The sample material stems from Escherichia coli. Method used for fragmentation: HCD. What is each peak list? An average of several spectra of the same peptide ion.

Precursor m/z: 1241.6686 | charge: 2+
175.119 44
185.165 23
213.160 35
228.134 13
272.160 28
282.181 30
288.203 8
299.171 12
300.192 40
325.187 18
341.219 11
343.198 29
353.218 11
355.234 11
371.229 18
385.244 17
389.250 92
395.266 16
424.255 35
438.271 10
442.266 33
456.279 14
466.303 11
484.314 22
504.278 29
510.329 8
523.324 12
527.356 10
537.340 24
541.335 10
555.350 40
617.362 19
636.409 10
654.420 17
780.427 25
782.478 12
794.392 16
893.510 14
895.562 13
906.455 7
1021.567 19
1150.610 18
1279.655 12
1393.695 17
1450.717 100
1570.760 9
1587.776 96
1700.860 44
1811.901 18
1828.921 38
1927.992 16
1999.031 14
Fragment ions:
y1 175.12
a2 185.17
b2 213.16
internal-VQ 228.13
internal-SLA 272.16
b3-H2O 282.18
y2 288.20
internal-AVQ 299.17
b3 300.19
internal-VQL 341.22
internal-SLAA 343.20
internal-LAAV 355.23
internal-LSLA 385.24
y3 389.25
b4-H2O 395.27
b5-H2O 466.30
b5 484.31
y4 504.28
a6 527.36
b6-H2O 537.34
b6 555.35
y5 617.36
b7-H2O 636.41
b7 654.42
y6 780.43
b8 782.48
y13++ 794.39
y7 893.51
b9 895.56
y15-NH3++ 906.46
y8 1021.57
y9 1150.61
y10 1279.66
y11 1393.70
y12 1450.72
y13-NH3 1570.76
y13 1587.78
y14 1700.86
y15-NH3 1811.90
y15 1828.92
y16 1927.99
y17 1999.03
Candidate: VLSLAAVQLHGNEEQLYIDTLR, very high, 99%
Formula: C110H180N30O35
Theoretical neutral mass: 2481.3227 Da
Explained intensity: 86%
Backbone bonds with an ion: 19 of 21
Protein's organism: Escherichia coli
Residues the ladder does not order: V1-L2, L4-A5